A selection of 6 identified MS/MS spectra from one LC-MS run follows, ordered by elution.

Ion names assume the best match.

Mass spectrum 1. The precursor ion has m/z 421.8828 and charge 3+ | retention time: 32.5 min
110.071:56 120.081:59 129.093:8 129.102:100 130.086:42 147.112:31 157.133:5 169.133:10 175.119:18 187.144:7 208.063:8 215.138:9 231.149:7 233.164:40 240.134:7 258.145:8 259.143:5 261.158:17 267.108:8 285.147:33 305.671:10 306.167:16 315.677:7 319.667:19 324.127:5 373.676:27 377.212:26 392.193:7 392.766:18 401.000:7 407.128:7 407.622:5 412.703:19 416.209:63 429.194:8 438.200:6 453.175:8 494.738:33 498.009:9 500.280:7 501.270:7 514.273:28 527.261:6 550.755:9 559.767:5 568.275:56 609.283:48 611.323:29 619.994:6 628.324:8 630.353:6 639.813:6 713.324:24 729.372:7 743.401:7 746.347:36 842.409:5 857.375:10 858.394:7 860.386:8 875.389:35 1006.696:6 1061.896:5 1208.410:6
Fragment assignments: 147.112 y(1) +K, 609.283 y(5), 746.347 y(6) +H, 373.676 y(6)^2+, 875.389 y(7) +E, 438.200 y(7)^2+, 494.738 y(8)^2+ +I, 568.275 y(9)^2+ +F, 129.102 y(1)-18, 130.086 y(1)-17, 258.145 y(2)-18, 857.375 y(7)-18, 429.194 y(7)-18^2+, 559.767 y(9)-17^2+, 259.143 b(2)-17, 500.280 b(4)-18, 501.270 b(4)-17, 319.667 b(5)-17^2+, 412.703 b(7)-17^2+, 550.755 b(9)-17^2+, 416.209 precursor-17^3+, 233.164 int. FI-28, 261.158 int. FI, 267.108 int. EH, 324.127 int. EHG, 453.175 int. EHGE, 527.261 int. FIEH, 110.071 H immonium, 120.081 F immonium
Match: KFIEHGEFEK (prob. 99%)

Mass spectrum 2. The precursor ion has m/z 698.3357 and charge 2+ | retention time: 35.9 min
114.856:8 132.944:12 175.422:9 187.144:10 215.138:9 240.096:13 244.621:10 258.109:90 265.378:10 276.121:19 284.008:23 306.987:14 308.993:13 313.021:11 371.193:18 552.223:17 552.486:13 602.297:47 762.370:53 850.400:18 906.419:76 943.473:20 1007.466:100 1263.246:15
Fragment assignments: 552.223 y(4), 762.370 y(6) +PI, 906.419 y(8) +GS, 1007.466 y(9) +T, 276.121 b(3) +SST, 943.473 y(9)-64, 602.297 y(11)-18^2+, 258.109 b(3)-18, 371.193 b(4)-18, 187.144 int. TL-28, 215.138 int. TL
Match: SSTLTGSPIM(+15.99)EEK (prob. 90%)

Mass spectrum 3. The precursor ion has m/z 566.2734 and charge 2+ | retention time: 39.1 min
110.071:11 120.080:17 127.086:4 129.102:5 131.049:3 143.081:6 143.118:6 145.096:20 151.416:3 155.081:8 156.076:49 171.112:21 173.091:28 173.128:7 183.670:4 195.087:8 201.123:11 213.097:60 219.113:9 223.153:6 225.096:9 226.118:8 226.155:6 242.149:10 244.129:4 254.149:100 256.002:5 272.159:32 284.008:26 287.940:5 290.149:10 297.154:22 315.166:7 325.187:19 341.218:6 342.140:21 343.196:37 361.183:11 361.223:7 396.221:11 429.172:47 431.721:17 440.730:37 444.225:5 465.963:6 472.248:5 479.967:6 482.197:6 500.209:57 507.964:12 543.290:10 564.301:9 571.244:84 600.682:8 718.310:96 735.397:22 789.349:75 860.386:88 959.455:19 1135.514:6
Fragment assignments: 156.076 y(1) +H, 213.097 y(2) +G, 342.140 y(3) +E, 429.172 y(4) +S, 500.209 y(5) +A, 571.244 y(6) +A, 718.310 y(7) +F, 789.349 y(8) +A, 860.386 y(9) +A, 959.455 y(10) +V, 173.091 b(2) +AT, 272.159 b(3) +V, 343.196 b(4) +A, 195.087 y(2)-18, 482.197 y(5)-18, 155.081 b(2)-18, 254.149 b(3)-18, 325.187 b(4)-18, 396.221 b(5)-18, 543.290 b(6)-18, 145.096 a(2), 143.081 int. AA, 143.118 int. VA-28, 171.112 int. VA, 173.128 int. TV-28, 201.123 int. TV, 219.113 int. AF, 242.149 int. VAA, 290.149 int. AAF, 361.183 int. AAFA, 110.071 H immonium, 120.080 F immonium
Match: ATVAAFAASEGH (prob. 99%)

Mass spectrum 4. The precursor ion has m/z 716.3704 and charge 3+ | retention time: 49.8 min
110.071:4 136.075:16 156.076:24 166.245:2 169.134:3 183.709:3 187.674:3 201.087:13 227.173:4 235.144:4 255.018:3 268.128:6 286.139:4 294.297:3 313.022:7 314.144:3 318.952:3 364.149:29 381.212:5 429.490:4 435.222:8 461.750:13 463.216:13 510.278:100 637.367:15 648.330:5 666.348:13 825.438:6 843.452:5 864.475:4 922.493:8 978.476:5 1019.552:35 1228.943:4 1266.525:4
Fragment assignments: 156.076 y(1) +H, 314.144 y(3) +SA, 637.367 y(6) +PLL, 825.438 y(8) +ST, 922.493 y(9) +P, 461.750 y(9)^2+, 1019.552 y(10) +P, 510.278 y(10)^2+, 201.087 b(2) +AE, 364.149 b(3) +Y, 463.216 b(4) +V, 435.222 a(4), 227.173 int. LL, 268.128 int. PST-18, 286.139 int. PST, 381.212 int. PSPV, 110.071 H immonium, 136.075 Y immonium
Match: AEYVPSTPSPVPPSTPLLSAH (prob. 90%)

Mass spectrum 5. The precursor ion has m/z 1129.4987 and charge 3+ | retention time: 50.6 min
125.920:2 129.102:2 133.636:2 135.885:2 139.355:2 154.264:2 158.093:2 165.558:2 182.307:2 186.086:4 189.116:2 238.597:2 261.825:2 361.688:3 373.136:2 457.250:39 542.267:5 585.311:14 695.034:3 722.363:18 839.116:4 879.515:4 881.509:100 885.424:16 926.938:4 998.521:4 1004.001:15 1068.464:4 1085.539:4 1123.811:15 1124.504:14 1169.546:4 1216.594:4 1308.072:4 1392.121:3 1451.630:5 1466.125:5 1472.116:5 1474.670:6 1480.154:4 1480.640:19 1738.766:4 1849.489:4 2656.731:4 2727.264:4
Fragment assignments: 457.250 y(4), 585.311 y(5) +Q, 722.363 y(6) +H, 361.688 y(6)^2+, 885.424 y(7) +Y, 998.521 y(8) +L, 1085.539 y(9) +S, 1216.594 y(10) +M, 1474.670 y(12) +EE, 1738.766 y(14) +TY, 1308.072 y(21)^2+, 1480.154 y(24)^2+ +NDD, 186.086 b(2) +NA, 542.267 b(5) +NKN, 158.093 a(2), 1123.811 precursor-17^3+, 373.136 int. NEE
Match: NANKNDDYDNEEILTYEEMSLYHQPANR (prob. 90%)

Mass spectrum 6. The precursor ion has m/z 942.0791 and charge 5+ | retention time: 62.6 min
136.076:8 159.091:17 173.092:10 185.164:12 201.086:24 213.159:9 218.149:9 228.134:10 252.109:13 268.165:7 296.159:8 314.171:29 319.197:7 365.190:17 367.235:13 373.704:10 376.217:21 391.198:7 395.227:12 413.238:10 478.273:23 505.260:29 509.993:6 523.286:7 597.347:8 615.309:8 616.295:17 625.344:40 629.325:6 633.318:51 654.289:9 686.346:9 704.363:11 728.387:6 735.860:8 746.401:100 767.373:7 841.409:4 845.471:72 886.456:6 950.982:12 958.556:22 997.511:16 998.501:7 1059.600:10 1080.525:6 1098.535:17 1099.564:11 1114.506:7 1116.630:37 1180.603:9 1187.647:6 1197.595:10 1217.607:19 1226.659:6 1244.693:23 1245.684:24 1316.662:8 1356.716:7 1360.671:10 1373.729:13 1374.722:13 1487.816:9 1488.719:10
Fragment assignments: 218.149 y(2) +AK, 319.197 y(3) +T, 376.217 y(4) +G, 505.260 y(5) +E, 633.318 y(6) +Q, 746.401 y(7) +L, 373.704 y(7)^2+, 845.471 y(8) +V, 958.556 y(9) +L, 1059.600 y(10) +T, 1116.630 y(11) +G, 1373.729 y(14) +EGA, 1099.564 y(30)^3+, 615.309 y(6)-18, 616.295 y(6)-17, 728.387 y(7)-18, 365.190 y(7)-17^2+, 1226.659 y(13)-18, 173.092 int. TA, 185.164 int. LV-28, 213.159 int. LV, 252.109 int. GGH, 296.159 int. TPP, 136.076 Y immonium, 159.091 W immonium, 1374.722 y(14) iso1
Match: DAWFC(+57.02)RWFQLTPPRGGHLLFPC(+57.02)YQWLEGAGTLVLQEGTAK (prob. 90%)

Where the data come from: The sample was prepared from Homo sapiens. Fragmentation used: HCD.